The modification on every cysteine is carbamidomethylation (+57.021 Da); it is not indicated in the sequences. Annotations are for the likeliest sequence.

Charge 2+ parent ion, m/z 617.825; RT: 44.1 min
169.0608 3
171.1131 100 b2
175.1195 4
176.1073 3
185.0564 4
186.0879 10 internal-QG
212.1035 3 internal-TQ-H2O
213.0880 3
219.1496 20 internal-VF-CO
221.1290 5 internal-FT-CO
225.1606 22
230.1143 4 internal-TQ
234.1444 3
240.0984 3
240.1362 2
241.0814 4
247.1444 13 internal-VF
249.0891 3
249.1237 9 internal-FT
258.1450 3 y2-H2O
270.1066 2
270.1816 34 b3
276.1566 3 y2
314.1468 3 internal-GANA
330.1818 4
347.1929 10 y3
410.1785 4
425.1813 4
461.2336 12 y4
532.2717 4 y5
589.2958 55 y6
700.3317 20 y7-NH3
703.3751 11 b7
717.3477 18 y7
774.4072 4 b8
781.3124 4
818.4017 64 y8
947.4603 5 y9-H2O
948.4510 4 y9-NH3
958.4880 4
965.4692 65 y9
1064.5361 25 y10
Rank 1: VAVFTQGANAEK (prob. 99%)
PTMs: none
Formula: C54H87N15O18
Matched intensity: 87%
Observed mass: 1233.635 Da
Order not shown by the fragments: V1-A2, E11-K12

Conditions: Protein cleavage by trypsin. For these measurements the instrument was Q Exactive.